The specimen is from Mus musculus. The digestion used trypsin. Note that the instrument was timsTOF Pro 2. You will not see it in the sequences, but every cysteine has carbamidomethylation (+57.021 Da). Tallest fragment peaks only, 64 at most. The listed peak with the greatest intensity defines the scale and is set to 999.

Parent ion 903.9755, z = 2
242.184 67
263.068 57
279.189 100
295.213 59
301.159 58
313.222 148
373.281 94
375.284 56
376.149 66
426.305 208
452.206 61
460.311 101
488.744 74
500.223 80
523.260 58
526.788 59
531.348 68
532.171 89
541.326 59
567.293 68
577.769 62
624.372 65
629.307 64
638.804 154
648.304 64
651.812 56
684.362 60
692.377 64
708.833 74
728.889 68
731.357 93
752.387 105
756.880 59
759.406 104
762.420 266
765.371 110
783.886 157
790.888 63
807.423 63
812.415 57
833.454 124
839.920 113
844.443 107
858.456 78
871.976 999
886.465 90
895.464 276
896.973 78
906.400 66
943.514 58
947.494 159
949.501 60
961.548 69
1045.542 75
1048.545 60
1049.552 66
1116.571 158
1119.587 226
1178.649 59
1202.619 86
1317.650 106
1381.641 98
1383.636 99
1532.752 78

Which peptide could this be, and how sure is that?
KLALDM(+15.99)ATNAACASLLK
Confidence: firm, 99%
Other contenders: none close

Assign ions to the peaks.
373.281 [y3], 460.311 [y4], 531.348 [y5], 762.420 [y7], 833.454 [y8], 947.494 [y9], 1048.545 [y10], 1119.587 [y11], 1381.641 [y13], 839.920 [y16^2+], 242.184 [b2], 313.222 [b3], 426.305 [b4], 541.326 [b5], 759.406 [b7], 1045.542 [b10], 1116.571 [b11], 638.804 [b12^2+], 1202.619 [y12-64], 1317.650 [y13-64], 295.213 [b3-18], 624.372 [b6-64], 708.833 [b14-18^2+], 765.371 [b15-18^2+], 871.976 [precursor-64^2+], 895.464 [precursor-17^2+], 263.068 [internal-DM(+15.99)], 1049.552 [y10 isotope]

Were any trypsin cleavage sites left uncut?
missed=1; after K1.